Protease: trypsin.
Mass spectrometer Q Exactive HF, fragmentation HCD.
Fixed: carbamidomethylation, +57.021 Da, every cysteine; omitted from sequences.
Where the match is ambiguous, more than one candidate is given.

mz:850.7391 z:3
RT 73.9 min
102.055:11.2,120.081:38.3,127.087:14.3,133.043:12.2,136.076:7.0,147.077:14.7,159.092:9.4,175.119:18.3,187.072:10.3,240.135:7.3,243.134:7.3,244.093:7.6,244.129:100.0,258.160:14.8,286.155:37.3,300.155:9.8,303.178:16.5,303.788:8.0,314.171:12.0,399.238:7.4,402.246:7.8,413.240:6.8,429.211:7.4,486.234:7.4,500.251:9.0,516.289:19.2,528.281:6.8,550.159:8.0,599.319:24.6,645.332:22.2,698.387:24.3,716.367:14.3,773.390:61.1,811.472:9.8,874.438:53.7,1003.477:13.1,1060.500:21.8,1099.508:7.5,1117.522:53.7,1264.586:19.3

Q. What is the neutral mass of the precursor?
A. Using (m/z − 1.00728) × 3, the mass is 2549.195 Da.

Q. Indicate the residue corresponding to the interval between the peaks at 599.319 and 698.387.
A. Delta = 99.068; match: valine (V) (residue mass 99.068).

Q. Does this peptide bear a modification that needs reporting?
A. No, none to report.

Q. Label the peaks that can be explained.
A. y1 +R = 175.119, y2 +Q = 303.178, y3 +V = 402.246, y4 +N = 516.289, y5 +E = 645.332, y6 +A = 716.367, y7 +G = 773.390, y8 +T = 874.438, y9 +E = 1003.477, y10 +G = 1060.500, y11 +G = 1117.522, y12 +F = 1264.586, b2 +VW = 286.155, b3 +I = 399.238, b4 +E = 528.281, b5 +A = 599.319, b6 +V = 698.387, b7 +L = 811.472, y8-17^2 = 429.211, y11-18 = 1099.508, a2 = 258.160, int GE = 187.072, int IE = 243.134, int EN = 244.093, int EAV = 300.155, int IEA = 314.171, int IEAV = 413.240, int WIEA = 500.251, imm E = 102.055, imm F = 120.081, imm C(cam) = 133.043, imm W = 159.092

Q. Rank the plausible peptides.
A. VWIEAVLGEECFGGETGAENVQR (0.99)

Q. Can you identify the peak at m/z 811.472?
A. The annotation at m/z 811.472 is b7, which stands for the first 7 residues (VWIEAVL), charge 1+.